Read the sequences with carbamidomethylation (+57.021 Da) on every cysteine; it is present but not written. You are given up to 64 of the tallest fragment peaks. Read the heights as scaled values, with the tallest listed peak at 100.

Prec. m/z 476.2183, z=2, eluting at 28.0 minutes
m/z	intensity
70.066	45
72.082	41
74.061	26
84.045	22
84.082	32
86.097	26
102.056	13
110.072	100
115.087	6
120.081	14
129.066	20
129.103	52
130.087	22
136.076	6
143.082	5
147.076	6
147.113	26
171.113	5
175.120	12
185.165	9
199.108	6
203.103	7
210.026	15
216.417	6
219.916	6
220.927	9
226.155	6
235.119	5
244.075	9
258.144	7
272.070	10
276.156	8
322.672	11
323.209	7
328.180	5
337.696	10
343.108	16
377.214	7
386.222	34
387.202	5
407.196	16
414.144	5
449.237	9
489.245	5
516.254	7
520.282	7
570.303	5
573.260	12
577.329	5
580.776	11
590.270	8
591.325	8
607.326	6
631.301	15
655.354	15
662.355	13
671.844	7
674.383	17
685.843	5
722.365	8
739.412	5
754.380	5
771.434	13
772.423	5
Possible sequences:
- ECAAIMEK, probability 99%
Modifications: only the fixed ones | Precursor mass error: +2.0 ppm | Share of listed intensity explained: 31% | Backbone bonds with an ion: 5 of 7 | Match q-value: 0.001 | Observed mass: 950.422 Da
Fragment assignments: imm. E-H2O at 84.045; imm. K-NH3 at 84.082; imm. L/I at 86.097; a1+ at 102.056; y1-H2O+ at 129.103; y1-NH3+ at 130.087; y1+ at 147.113; y2-H2O+ at 258.144; b2-H2O+ at 272.070; y2+ at 276.156; b3-H2O+ at 343.108; y3+ at 407.196; b4-H2O+ at 414.144; y4+ at 520.282; y6+ at 662.355
Probably co-isolated: TEREGVGFNRDPIHPPKGSGTK [z=5] - b3+ at 387.202; y5+ at 449.237; b5+ at 573.260; y6+ at 577.329; y7+ at 674.383; y8+ at 771.434

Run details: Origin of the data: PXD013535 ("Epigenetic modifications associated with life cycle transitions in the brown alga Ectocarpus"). Taxon: Ectocarpus siliculosus. Conditions of this sample: strain: Ec32; material: histones from isolated nuclei; extract: acid-extracted histones, SDS-PAGE gel band, protease digest. Enzymatic digestion was performed using trypsin. The measurements used Q Exactive HF-X as the mass spectrometer and HCD for fragmentation.